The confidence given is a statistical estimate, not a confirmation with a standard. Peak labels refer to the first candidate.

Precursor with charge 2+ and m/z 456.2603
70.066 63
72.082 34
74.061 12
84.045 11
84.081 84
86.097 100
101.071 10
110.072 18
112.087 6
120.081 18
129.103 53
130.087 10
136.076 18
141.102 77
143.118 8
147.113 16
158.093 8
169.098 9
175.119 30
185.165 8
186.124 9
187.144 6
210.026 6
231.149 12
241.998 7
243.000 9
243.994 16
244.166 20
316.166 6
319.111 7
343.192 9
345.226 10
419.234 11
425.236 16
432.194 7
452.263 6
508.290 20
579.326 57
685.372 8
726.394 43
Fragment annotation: {"84.081": "immonium K-NH3", "86.097": "immonium L/I", "112.087": "immonium R-NH3", "120.081": "immonium F", "136.076": "immonium Y", "158.093": "y(1)-NH3", "175.119": "y(1)", "186.124": "b(1)", "316.166": "b(2)-NH3", "345.226": "y(3)", "508.290": "y(4)", "579.326": "y(5)", "726.394": "y(6)"}
Interpretation: (+57.02)-KFAYLGR
Assignment confidence: 90%
Formula: C43H66N12O10
Calculated monoisotopic mass: 910.5025 Da
Mass error: +3.9 ppm
Cleavages seen: 5 of 6
Protein match: Large ribosomal subunit protein uL13 (RPL13A, P40429)
Residues: 134-140
Protein's organism: Homo sapiens
Observed mass: 910.506 Da
Order not fixed by the main ion series: L5-G6

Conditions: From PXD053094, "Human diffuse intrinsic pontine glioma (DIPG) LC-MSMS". The origin of the sample is Homo sapiens. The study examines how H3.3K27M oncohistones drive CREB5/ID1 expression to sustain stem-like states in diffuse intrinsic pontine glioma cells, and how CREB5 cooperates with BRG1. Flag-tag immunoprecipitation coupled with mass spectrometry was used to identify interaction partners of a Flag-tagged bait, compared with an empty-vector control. Sample details: material: anti-Flag immunoprecipitate from whole-cell lysate; extract: Flag affinity pull-down, SDS-PAGE gel bands. Enzyme used for proteolysis: trypsin. The mass spectrometer used was Q Exactive HF, with HCD as the fragmentation method.